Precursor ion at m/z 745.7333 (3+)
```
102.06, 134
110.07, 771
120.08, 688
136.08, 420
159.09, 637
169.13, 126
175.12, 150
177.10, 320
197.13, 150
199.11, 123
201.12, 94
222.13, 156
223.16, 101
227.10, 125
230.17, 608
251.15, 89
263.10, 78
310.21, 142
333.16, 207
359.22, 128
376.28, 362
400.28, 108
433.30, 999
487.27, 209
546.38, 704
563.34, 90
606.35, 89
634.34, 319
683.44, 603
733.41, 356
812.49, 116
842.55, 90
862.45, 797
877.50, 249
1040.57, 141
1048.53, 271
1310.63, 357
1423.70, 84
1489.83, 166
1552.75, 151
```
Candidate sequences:
- (tmt)-EQFVEWFDLEHLGK(tmt), 0.99
Modified residues: a TMT 6/10/11-plex tag on the N-terminus and a TMT 6/10/11-plex tag on K14; Monoisotopic mass: 2234.1777 Da; Precursor mass error: +0.1 ppm; Bonds covered: 12 of 13; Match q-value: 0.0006; Species: Cupriavidus necator; Measured neutral mass: 2234.178 Da
Peak assignments: 433.30 is y2 | 862.45 is b5 | 110.07 is immonium H | 546.38 is y3 | 120.08 is immonium F | 159.09 is immonium W | 230.17 is tag ion | 683.44 is y4 | 376.28 is y1 | 1310.63 is b8 | 733.41 is b4 | 634.34 is b3 | 1048.53 is b6 | 487.27 is b2 | 1552.75 is b10 | 102.06 is immonium E | 359.22 is b1 | 812.49 is y5 | 223.16 is HL-CO internal | 606.35 is a3 | 251.15 is HL internal | 1423.70 is b9 | 263.10 is FD internal

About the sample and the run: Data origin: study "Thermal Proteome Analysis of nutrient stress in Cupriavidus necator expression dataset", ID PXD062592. Sample source (organism): Cupriavidus necator H16. Conditions of this sample: strain: H16; material: cells. Protease for the digest: trypsin. MS instrument: Q Exactive. Note that fragments of known charge are reported as if singly charged.